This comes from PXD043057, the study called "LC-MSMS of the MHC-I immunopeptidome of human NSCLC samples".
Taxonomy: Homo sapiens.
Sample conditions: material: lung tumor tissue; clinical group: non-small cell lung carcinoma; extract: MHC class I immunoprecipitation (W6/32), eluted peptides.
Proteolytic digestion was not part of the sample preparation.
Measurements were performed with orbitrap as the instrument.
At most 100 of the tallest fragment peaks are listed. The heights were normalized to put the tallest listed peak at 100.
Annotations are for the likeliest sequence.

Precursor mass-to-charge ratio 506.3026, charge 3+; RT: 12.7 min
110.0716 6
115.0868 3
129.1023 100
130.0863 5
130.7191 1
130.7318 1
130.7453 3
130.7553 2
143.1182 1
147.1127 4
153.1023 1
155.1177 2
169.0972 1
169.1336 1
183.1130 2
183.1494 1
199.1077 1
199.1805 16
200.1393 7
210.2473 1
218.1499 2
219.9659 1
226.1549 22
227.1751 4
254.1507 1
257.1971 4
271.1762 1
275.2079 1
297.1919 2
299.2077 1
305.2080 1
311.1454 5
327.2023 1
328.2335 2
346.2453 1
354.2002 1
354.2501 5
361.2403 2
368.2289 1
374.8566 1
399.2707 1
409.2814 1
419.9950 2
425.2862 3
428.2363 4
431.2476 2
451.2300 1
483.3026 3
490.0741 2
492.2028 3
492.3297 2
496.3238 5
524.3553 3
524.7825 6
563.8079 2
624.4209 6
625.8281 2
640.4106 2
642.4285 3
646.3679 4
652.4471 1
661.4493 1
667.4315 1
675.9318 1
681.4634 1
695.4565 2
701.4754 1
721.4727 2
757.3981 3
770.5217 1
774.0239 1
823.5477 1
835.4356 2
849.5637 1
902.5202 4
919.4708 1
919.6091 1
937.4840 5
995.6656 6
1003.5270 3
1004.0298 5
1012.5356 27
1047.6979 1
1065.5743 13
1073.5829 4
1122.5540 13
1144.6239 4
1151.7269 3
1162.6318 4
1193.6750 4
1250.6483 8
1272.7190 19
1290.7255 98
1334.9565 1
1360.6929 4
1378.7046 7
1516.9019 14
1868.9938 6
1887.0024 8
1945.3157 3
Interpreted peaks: 147.1127: y1 +K, 218.1499: y2 +A, 346.2453: y3 +K, 483.3026: y4 +H, 354.2002: y6²⁺ +SH, 937.4840: y8 +TE, 1065.5743: y9 +K, 1193.6750: y10 +K, 1290.7255: y11 +P, 227.1751: b2 +LL, 681.4634: b6, 129.1023: y1-H2O, 130.0863: y1-NH3, 200.1393: y2-H2O, 328.2335: y3-H2O, 919.4708: y8-H2O, 524.7825: y9-NH3²⁺, 1272.7190: y11-H2O, 199.1805: a2, 1516.9019: precursor, 354.2501: internal PKK, 110.0716: imm. H
First choice: LLPKKTESHHKAK (secure)
Formula: C68H117N21O18; Calculated mass: 1515.8885 Da; Matched intensity: 56%; Bonds covered: 10 of 12; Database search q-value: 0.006; Order taken from the database: S8-H9